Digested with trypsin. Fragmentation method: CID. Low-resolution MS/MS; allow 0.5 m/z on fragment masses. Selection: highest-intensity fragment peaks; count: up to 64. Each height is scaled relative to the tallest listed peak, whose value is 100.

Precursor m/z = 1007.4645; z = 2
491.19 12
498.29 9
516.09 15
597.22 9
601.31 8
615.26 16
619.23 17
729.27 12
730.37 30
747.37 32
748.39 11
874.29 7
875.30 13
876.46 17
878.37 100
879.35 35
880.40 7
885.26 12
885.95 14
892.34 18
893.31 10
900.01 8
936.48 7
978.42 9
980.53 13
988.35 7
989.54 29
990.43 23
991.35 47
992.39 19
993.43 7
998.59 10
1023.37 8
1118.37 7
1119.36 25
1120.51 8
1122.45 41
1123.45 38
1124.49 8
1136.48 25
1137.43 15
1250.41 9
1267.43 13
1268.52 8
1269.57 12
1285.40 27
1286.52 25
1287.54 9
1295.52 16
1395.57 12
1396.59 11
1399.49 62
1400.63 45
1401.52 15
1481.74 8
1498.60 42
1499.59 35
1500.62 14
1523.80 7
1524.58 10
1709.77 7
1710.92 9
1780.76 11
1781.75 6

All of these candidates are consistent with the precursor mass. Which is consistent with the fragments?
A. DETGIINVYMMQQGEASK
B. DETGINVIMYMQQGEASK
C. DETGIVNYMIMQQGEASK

Selected: C, DETGIVNYMIMQQGEASK.

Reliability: 99%
Ions assigned: [(491.19, "y5+"), (498.29, "b5-H2O+"), (516.09, "b5+"), (597.22, "b6-H2O+"), (601.31, "y6-H2O+"), (615.26, "b6+"), (619.23, "y6+"), (729.27, "b7+"), (730.37, "y7-NH3+"), (747.37, "y7+"), (748.39, "y7+ isotope"), (874.29, "b8-H2O+"), (875.30, "b8-NH3+"), (878.37, "y8+"), (879.35, "y8+ isotope"), (892.34, "b8+"), (893.31, "b8+ isotope"), (991.35, "y9+"), (992.39, "y9+ isotope"), (998.59, "prec-H2O++"), (1023.37, "b9+"), (1118.37, "b10-H2O+"), (1119.36, "b10-NH3+"), (1120.51, "b10-NH3+ isotope"), (1122.45, "y10+"), (1136.48, "b10+"), (1137.43, "b10+ isotope"), (1250.41, "b11-NH3+"), (1267.43, "b11+"), (1285.40, "y11+"), (1286.52, "y11+ isotope"), (1395.57, "b12+"), (1396.59, "b12+ isotope"), (1399.49, "y12+"), (1400.63, "y12+ isotope"), (1498.60, "y13+"), (1499.59, "y13+ isotope"), (1523.80, "b13+"), (1709.77, "b15+"), (1710.92, "b15+ isotope"), (1780.76, "b16+"), (1781.75, "b16+ isotope")]